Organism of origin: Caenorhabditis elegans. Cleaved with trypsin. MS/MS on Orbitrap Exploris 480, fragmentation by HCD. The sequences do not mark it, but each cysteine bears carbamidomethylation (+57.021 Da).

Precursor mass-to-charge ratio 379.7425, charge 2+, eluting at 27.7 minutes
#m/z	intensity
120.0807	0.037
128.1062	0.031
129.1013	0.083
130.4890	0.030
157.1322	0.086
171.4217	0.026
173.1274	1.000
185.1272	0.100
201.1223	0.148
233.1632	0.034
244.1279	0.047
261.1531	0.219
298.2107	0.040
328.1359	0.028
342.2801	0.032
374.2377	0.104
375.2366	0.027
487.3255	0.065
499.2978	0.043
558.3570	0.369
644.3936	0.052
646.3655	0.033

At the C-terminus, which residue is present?
Lysine [K].

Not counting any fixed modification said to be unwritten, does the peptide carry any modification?
Negative.

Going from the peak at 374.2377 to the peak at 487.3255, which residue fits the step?
Here the gap is 113.0878, a match for leucine or isoleucine (L/I) with its residue mass of 113.0841.

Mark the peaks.
261.1531 is y2 +NK; 374.2377 is y3 +I; 487.3255 is y4 +L; 558.3570 is y5 +A; 201.1223 is b2 +SI; 129.1013 is y1-H2O; 244.1279 is y2-NH3; 173.1274 is a2; 157.1322 is internal IA-CO; 185.1272 is internal IA; 298.2107 is internal IAL

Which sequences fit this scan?
1. SIALINK	very likely, 95%

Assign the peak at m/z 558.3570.
The peak at m/z 558.3570 belongs to y5, i.e. the last 5 residues (ALINK), charge 1+.

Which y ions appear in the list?
y2, y3, y4 and y5.

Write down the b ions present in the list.
b2.